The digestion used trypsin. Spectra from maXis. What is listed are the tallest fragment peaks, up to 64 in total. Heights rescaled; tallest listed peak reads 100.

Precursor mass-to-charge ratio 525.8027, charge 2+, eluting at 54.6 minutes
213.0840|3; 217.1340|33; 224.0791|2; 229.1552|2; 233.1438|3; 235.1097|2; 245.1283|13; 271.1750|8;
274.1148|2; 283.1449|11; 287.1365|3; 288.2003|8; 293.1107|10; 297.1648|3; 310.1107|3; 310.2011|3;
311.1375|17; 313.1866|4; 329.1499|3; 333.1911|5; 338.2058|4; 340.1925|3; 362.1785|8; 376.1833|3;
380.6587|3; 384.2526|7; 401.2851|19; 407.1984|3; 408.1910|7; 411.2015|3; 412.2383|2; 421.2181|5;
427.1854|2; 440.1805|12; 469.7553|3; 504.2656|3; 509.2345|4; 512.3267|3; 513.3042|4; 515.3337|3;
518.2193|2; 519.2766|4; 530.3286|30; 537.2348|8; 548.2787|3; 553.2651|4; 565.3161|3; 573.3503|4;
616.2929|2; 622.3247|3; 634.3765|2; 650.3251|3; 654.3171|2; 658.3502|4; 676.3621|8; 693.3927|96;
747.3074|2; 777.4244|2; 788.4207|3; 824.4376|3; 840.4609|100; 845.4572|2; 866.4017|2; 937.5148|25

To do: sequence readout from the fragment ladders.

From precursor m/z 525.8027 and charge 2+, the neutral mass comes to 1049.591 Da.

In the y series, reading runs from the C-terminus and begins at water plus a proton (19.018):
y2 288.2003: +269.1825 = a gap that may be L/I + R (this step gives no order)
y3 401.2851: +113.0848 = L/I
y4 530.3286: +129.0435 = E
y5 693.3927: +163.0641 = Y
y6 840.4609: +147.0682 = F
y7 937.5148: +97.0539 = P
The last y ion falls 113.08 short of MH+, which corresponds to L/I

Combined: LPFYEL{269.1825}. These steps give only the mass of each gap. L = Leu or Ile.

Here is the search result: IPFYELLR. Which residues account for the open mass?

LR accounts for the 269.1825 gap (calc. 269.185).
The peptide's calculated mass is 1049.591 Da.

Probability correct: 99%
Interpreted peaks: y6 at 840.4609 | y5 at 693.3927 | int PF-CO at 217.1340 | y4 at 530.3286 | y7 at 937.5148 | y3 at 401.2851 | int FY at 311.1375 | int PF at 245.1283 | int FYE at 440.1805 | int FY-CO at 283.1449 | int YE at 293.1107 | y2-NH3 at 271.1750 | y5-NH3 at 676.3621 | int PFYE at 537.2348 | y2 at 288.2003 | int PFY at 408.1910 | int FYEL at 553.2651 | y4-NH3 at 513.3042 | a5 at 622.3247 | b5 at 650.3251